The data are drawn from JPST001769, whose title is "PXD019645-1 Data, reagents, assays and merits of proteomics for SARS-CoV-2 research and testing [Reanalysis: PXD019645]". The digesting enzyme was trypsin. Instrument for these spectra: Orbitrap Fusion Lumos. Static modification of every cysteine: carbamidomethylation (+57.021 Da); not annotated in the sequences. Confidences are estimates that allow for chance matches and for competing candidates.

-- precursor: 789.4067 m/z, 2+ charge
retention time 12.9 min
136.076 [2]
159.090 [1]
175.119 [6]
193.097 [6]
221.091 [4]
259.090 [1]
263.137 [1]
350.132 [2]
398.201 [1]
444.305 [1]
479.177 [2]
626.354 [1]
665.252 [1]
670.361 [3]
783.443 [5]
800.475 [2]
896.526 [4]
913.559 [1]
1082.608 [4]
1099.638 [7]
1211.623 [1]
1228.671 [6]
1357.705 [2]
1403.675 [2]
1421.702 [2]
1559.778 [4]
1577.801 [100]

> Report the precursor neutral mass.
M = (m/z − 1.00728) × 2 = 1576.799 Da.

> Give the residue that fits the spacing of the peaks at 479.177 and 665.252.
Subtraction gives 186.075, which matches the residue mass of tryptophan (W) (186.079).

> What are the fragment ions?
y1 +R 175.119; y3 +IR 444.305; y6 +LNE 800.475; y7 +L 913.559; y8 +W 1099.638; y9 +E 1228.671; y10 +E 1357.705; b2 +GY 221.091; b3 +E 350.132; b4 +E 479.177; b5 +W 665.252; b11 1403.675; y5-NH3 670.361; y6-NH3 783.443; y7-NH3 896.526; y8-NH3 1082.608; a2 193.097; parent 1577.801; imm Y 136.076; imm W 159.090

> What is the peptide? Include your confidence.
  GYEEWLLNEIRR (confidence 0.99)

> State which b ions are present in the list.
b2, b3, b4, b5 and b11.

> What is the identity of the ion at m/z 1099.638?
The signal at m/z 1099.638 is annotated y8: the last 8 residues (WLLNEIRR), charge 1+.

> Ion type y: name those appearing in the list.
y1, y3, y6, y7, y8, y9 and y10.